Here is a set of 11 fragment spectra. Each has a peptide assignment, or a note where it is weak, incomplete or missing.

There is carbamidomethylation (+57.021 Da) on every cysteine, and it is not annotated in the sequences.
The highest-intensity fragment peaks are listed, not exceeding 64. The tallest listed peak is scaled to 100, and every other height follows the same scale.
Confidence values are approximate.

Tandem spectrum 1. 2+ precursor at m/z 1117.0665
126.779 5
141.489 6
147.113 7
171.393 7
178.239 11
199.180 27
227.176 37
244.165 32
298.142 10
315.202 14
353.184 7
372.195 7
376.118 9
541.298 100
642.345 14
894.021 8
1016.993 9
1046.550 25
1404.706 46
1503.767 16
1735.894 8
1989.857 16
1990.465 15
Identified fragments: y1 147.113; y2 244.165; y3 315.202; y5 541.298; y6 642.345; y9 1046.550; y12 1404.706; b2 227.176; a2 199.180; internal PEA 298.142; internal MDE 376.118
Candidate peptides:
1. LLMDEGAVNMIYQLTPEAPK - fairly high, 90%
Chemical formula: C99H161N23O31S2
Error: +0.6 ppm
Neutral mass: 2232.118 Da

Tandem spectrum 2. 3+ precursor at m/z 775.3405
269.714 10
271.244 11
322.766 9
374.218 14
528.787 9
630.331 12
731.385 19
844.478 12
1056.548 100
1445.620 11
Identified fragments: y4 374.218; y6 630.331; y7 731.385; y8 844.478; y10 1056.548; y10++ 528.787
Candidate peptides:
1. DSQSGGSGAM(+15.99)SASEPDLTQQGAAR - low, 60%
2. other - low, 40%
Neutral mass: 2323.000 Da

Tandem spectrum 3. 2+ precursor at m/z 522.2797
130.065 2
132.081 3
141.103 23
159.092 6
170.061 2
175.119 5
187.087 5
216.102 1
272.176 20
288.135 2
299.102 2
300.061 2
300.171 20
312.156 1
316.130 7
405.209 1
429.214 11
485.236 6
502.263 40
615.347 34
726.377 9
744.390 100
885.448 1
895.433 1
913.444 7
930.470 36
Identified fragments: y1 175.119; y3 405.209; y4 502.263; y5 615.347; y6 744.390; y7 930.470; b2 300.171; b3 429.214; y4-NH3 485.236; y6-H2O 726.377; y7-NH3 913.444; a2 272.176; internal WE-CO 288.135; internal WE 316.130; immonium W 159.092
Candidate peptides:
1. IWELPTER - high, 99%
Chemical formula: C48H74N12O14
Error: +0.1 ppm
Neutral mass: 1042.545 Da

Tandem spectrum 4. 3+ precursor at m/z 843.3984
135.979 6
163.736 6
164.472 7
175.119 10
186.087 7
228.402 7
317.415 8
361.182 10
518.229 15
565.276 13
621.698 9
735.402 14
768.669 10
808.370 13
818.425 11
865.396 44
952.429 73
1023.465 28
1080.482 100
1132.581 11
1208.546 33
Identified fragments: y1 175.119; y3 361.182; y5 565.276; y7 808.370; y8 865.396; y9 952.429; y10 1023.465; y11 1080.482; y13 1208.546; b8 735.402; internal GAG 186.087
Candidate peptides:
1. TSGPPPVVAEAGEGAGAGASGGWGFGER - fairly high, 90%
Chemical formula: C109H162N32O38
Error: +0.2 ppm
Neutral mass: 2527.173 Da

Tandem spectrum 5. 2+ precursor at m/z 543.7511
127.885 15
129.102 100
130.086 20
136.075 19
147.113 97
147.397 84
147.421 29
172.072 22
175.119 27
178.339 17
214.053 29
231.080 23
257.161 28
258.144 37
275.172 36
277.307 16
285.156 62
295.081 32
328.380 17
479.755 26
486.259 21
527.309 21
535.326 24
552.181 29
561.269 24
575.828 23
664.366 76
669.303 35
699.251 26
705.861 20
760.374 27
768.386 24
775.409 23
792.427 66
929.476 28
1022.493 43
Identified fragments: y1 147.113; y2 275.172; y4 535.326; y5 664.366; y6 792.427; b2 295.081; b4 552.181; b5 699.251; y1-H2O 129.102; y1-NH3 130.086; y2-H2O 257.161; y2-NH3 258.144; y6-NH3 775.409; b2-CH4SO 231.080
Candidate peptides:
1. M(+15.99)M(+15.99)QEFIQK - high, 99%
Chemical formula: C46H75N11O15S2
Error: -0.8 ppm
Neutral mass: 1085.488 Da

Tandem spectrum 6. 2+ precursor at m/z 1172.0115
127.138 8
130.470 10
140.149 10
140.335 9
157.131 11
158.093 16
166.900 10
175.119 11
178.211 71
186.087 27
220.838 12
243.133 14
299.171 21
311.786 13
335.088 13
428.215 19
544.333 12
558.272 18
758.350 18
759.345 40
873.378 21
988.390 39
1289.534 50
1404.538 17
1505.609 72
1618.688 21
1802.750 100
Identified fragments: y1 175.119; y4 558.272; y6 758.350; y7 873.378; y8 988.390; b2 186.087; b3 299.171; b4 428.215; a2 158.093
Candidate peptides:
1. NALENPSLTDNWDDAEGYYR - fairly high, 90%
Chemical formula: C101H143N27O38
Error: -0.1 ppm
Neutral mass: 2342.008 Da

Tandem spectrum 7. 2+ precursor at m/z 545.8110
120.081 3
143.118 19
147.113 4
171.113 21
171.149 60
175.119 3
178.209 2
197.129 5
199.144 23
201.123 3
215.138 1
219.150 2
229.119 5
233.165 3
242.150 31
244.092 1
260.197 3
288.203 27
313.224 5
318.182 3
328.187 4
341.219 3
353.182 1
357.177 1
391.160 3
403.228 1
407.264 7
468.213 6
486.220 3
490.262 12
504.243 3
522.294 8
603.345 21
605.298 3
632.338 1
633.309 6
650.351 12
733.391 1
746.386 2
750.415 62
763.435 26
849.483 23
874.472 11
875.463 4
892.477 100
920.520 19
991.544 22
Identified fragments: y1 147.113; y2 260.197; y3 407.264; y4 522.294; y5 650.351; y6 763.435; y7 892.477; y8 991.544; b2 199.144; b3 328.187; y5-H2O 632.338; y7-H2O 874.472; a2 171.149; internal VE-CO 201.123; internal VE 229.119; internal LQ 242.150; internal QD 244.092; internal LQD 357.177; internal QDF 391.160; internal ELQD 486.220; internal LQDF 504.243; immonium F 120.081
Candidate peptides:
1. VVELQDFLK - high, 99%
Chemical formula: C51H83N11O15
Error: +0.4 ppm
Neutral mass: 1089.607 Da

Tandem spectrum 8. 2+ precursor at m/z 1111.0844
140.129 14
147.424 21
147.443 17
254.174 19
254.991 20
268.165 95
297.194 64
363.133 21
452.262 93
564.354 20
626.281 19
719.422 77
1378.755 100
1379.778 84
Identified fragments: y4 452.262; y7 719.422; y14 1378.755; b3-H2O 268.165; internal PAK 297.194; internal PGLPAK 564.354
Candidate peptides:
1. ATLVSNEQPVSFTGAPGLPAKH - low, 60%
2. other - low, 40%
Neutral mass: 2220.154 Da

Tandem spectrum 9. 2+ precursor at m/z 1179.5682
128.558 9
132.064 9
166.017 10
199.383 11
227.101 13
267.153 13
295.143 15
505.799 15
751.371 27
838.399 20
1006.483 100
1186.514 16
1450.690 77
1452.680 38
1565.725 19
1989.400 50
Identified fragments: y7 751.371; y8 838.399; y10 1006.483; y14 1450.690; b2 295.143; a2 267.153
Candidate peptides:
1. FFAESVINPEAFPASPAESYGK - low, 60%
2. other - low, 40%
Neutral mass: 2357.122 Da

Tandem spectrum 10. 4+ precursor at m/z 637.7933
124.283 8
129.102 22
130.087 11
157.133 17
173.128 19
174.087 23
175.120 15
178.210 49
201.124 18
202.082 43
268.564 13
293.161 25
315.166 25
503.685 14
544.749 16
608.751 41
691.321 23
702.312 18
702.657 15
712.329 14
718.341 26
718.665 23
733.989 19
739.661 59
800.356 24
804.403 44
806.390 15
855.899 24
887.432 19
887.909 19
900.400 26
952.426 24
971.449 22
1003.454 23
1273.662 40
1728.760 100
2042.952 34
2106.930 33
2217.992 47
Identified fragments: y1 175.120; y5 691.321; y6 804.403; y8++ 544.749; y10++ 702.312; y13++ 887.909; y14++ 952.426; y16+++ 702.657; b2 202.082; b3 315.166; a2 174.087
Candidate peptides:
1. NSLQTTEDQKWEHM(+15.99)LSEWNR - high, 99%
Chemical formula: C108H162N32O38S
Error: -0.3 ppm
Neutral mass: 2547.144 Da

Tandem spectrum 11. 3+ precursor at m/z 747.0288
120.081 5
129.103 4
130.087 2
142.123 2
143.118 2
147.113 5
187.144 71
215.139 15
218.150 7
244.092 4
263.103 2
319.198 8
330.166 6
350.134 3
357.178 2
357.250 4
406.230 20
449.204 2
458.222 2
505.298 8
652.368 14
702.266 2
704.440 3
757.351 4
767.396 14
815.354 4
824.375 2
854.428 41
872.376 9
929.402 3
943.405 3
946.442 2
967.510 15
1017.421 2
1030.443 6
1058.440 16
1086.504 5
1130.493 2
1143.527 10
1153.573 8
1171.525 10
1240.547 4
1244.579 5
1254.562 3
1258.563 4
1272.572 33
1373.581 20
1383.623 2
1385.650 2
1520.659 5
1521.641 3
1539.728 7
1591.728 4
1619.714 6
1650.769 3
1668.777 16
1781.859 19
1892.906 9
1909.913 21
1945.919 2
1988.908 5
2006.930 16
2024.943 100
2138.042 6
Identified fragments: y1 147.113; y2 218.150; y3 319.198; y4 406.230; y5 505.298; y6 652.368; y7 767.396; y8 854.428; y9 967.510; y11 1153.573; y13 1383.623; y14 1539.728; y15 1668.777; y16 1781.859; y17 1909.913; y18 2024.943; y19 2138.042; b2 215.139; b3 330.166; b4 458.222; b9 1086.504; b10 1143.527; b11 1272.572; b12 1385.650; y1-H2O 129.103; y1-NH3 130.087; y15-H2O 1650.769; y17-NH3 1892.906; y18-H2O 2006.930; b11-H2O 1254.562; a2 187.144; a11 1244.579; internal DQ 244.092; internal DF 263.103; internal SDF 350.134; internal LDQ 357.178; internal SDFV 449.204; immonium F 120.081
Candidate peptides:
1. TLDQLERDDGELSDFVSTAK - high, 99%
Chemical formula: C94H151N25O38
Error: -0.3 ppm
Neutral mass: 2238.065 Da

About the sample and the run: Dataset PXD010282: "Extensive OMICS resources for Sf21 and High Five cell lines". The study covers Spodoptera frugiperda and Trichoplusia ni. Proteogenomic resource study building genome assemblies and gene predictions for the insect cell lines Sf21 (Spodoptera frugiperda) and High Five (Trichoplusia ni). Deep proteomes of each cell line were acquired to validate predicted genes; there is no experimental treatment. Cleavage enzyme: trypsin. Processing: isotope clusters collapsed and converted to charge 1; other peaks left as measured.